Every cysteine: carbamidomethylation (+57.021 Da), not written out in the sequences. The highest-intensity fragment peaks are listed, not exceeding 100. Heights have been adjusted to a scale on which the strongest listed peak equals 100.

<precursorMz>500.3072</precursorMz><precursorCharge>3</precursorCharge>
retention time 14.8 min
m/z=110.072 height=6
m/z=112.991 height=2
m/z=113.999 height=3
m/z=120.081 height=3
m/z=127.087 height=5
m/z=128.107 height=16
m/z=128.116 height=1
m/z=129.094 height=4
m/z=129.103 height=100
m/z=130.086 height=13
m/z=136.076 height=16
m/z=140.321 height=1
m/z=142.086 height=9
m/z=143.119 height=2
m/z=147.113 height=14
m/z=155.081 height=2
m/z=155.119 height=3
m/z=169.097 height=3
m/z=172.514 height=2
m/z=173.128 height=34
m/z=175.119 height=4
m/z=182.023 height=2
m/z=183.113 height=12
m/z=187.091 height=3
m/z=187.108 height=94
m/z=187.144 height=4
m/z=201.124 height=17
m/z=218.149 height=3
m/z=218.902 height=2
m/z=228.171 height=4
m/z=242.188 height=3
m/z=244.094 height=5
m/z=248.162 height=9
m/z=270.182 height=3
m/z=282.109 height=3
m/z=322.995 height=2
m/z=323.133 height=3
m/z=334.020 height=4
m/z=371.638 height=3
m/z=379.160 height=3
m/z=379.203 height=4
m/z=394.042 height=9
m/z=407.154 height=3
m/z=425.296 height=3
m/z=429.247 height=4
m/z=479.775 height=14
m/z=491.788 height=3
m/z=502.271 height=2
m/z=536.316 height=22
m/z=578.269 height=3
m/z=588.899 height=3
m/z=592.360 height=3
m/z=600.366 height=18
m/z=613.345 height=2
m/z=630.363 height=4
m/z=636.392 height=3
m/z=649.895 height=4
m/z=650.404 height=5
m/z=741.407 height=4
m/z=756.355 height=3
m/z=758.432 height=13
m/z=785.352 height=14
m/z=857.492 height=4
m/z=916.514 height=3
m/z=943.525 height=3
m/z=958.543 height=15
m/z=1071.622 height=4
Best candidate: VTVKLTVQNR[Methyl]QAK
Estimated confidence: 0.85
Other possibilities: other (confidence 0.15)
Formula: C65H119N21O19; Calculated mass: 1497.8991 Da; Precursor error: +0.4 ppm; Share of listed intensity explained: 51%; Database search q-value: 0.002
Fragment matches: [(129.103, "y1-H2O"), (130.086, "y1-NH3"), (147.113, "y1"), (173.128, "a2"), (183.113, "b2-H2O"), (201.124, "b2"), (218.149, "y2"), (429.247, "y7^2"), (479.775, "y8^2"), (536.316, "y9^2"), (600.366, "y10^2"), (613.345, "y5-NH3"), (630.363, "y5"), (649.895, "y11^2"), (741.407, "y6-NH3"), (758.432, "y6"), (857.492, "y7"), (958.543, "y8"), (1071.622, "y9")]

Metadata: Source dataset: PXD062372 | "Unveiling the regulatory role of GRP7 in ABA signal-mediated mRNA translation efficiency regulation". Material from Arabidopsis thaliana was analysed. The sample: material: seedlings, 3 days old; strain: Col-0; genotype: pACTIN2::FLAG-eL18y transgenic; extract: anti-FLAG immunoprecipitate; method: in-gel digest, nanoLC-MS/MS Q Exactive. The proteins underwent trypsin digestion. The spectra were recorded with HCD fragmentation.